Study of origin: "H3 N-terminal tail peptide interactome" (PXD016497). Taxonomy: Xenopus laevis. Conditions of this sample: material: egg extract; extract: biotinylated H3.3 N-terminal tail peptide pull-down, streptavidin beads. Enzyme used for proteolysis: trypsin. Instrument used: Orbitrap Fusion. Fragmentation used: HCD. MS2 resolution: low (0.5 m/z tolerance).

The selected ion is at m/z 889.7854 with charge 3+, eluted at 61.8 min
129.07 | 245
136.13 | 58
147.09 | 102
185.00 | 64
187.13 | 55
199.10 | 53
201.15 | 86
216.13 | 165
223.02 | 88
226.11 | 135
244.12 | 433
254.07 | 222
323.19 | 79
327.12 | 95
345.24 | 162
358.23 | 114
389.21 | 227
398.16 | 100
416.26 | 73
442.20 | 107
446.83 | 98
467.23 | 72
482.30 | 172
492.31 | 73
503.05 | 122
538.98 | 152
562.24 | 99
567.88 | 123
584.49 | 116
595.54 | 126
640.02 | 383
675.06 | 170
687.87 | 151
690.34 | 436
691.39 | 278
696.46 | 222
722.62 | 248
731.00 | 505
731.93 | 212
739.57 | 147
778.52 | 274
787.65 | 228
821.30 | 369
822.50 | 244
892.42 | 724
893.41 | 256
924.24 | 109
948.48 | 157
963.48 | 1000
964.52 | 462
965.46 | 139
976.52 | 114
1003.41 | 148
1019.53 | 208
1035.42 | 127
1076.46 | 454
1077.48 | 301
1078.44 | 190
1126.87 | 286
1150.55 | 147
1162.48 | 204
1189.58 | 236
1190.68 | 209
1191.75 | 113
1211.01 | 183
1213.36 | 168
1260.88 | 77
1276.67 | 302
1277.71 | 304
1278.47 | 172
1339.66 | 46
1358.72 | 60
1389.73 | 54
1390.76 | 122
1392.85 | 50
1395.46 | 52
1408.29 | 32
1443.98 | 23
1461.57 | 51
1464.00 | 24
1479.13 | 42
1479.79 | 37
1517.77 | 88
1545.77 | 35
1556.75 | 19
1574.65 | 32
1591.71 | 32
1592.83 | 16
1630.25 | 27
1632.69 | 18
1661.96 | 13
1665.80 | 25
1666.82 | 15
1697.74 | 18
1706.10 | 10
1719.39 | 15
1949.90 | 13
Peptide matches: {"NETASKEDQFQLSLLAAMGTTQRK": "very high, 99%"}
Modified residues: none; Molecular formula: C112H187N33O40S; Error: +0.4 ppm; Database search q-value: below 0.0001; Measured neutral mass: 2666.334 Da
Peak assignments: 147.09: y1, 690.34: y6, 821.30: y7, 892.42: y8, 446.83: y8^2, 963.48: y9, 482.30: y9^2, 1076.46: y10, 538.98: y10^2, 1189.58: y11, 595.54: y11^2, 1276.67: y12, 1389.73: y13, 1517.77: y14, 722.62: y19^3, 1126.87: y20^2, 1162.48: y21^2, 244.12: b2, 345.24: b3, 416.26: b4, 503.05: b5, 1003.41: b9, 1150.55: b10, 640.02: b11^2, 696.46: b12^2, 1591.71: b14, 924.24: b17^2, 129.07: y1-18, 226.11: b2-18, 327.12: b3-18, 398.16: b4-18, 1461.57: b13-17, 731.00: b13-18^2, 1574.65: b14-17, 216.13: y3^2 or a2, 893.41: y8 M+1, 964.52: y9 M+1, 1077.48: y10 M+1, 1190.68: y11 M+1, 1592.83: b14 M+1